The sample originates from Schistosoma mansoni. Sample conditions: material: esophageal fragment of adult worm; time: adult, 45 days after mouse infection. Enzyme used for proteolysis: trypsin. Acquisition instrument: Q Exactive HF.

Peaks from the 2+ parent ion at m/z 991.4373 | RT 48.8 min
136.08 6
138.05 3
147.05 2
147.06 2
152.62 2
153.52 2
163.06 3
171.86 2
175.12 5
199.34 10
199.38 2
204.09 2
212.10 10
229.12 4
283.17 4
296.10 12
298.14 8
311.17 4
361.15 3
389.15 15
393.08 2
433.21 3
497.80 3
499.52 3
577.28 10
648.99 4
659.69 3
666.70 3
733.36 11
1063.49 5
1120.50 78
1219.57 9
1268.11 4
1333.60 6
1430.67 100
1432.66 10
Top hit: LDC[Carbamidomethyl]YPNVGSNEGVC[Carbamidomethyl]IER (confidence 99%)
Modified residues: carbamidomethylation on C3 and carbamidomethylation on C14
Elemental formula: C81H128N24O30S2
Monoisotopic mass: 1980.8670 Da
Intensity explained: 73%
Bonds covered: 9 of 16
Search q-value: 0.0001
Precursor neutral mass: 1980.860 Da
Ion assignments: 1430.67 y13 | 1120.50 y10 | 389.15 b3 | 733.36 y6 | 577.28 y4 | 212.10 internal PN | 1219.57 y11 | 136.08 Imm-Y | 1063.49 y9 | 175.12 y1 | 311.17 internal PNV | 229.12 b2 | 361.15 a3